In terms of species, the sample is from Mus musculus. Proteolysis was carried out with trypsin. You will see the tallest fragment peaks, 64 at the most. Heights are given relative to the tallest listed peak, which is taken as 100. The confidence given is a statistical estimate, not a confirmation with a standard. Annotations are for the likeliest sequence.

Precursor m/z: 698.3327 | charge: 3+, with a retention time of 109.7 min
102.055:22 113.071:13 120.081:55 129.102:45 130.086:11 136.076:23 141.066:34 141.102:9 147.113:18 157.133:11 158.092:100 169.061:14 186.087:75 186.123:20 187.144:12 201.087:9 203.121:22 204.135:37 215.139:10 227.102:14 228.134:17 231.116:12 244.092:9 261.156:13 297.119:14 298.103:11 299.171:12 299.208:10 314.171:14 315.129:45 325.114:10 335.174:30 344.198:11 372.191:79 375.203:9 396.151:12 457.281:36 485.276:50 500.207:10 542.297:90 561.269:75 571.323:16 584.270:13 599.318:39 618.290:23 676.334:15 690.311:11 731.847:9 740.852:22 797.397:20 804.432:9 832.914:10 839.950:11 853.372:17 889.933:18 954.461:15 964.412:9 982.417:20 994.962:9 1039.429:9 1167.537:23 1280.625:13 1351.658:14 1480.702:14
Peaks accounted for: y1 +K at 147.113, y2 +G at 204.135, y3 +M at 335.174, y5 +PE at 561.269, y6 +E at 690.311, y7 +Y at 853.372, y8 +E at 982.417, y9 +K[Carbamidomethyl] at 1167.537, y9(2+) at 584.270, y10 +L at 1280.625, y11 +A at 1351.658, y11(2+) at 676.334, y12 +E at 1480.702, y12(2+) at 740.852, y13(2+) +I at 797.397, y14(2+) +A at 832.914, y15(2+) +N at 889.933, y16(2+) +E at 954.461, b2 +NA at 186.087, b3 +E at 315.129, b5 +NA at 500.207, y1-H2O at 129.102, y1-NH3 at 130.086, y2-H2O at 186.123, y8-H2O at 964.412, y12-H2O(2+) at 731.847, b2-NH3 at 169.061, b3-H2O at 297.119, b3-NH3 at 298.103, a2 at 158.092, internal AE at 201.087, internal EP at 227.102, internal EN at 244.092, internal NAI at 299.171, internal LK[Carbamidomethyl] at 299.208, internal AIE at 314.171, immonium E at 102.055, immonium Y at 136.076
Top candidate: NAENAIEALK[Carbamidomethyl]EYEPEMGK [medium, 75%]
Precursor neutral mass: 2091.976 Da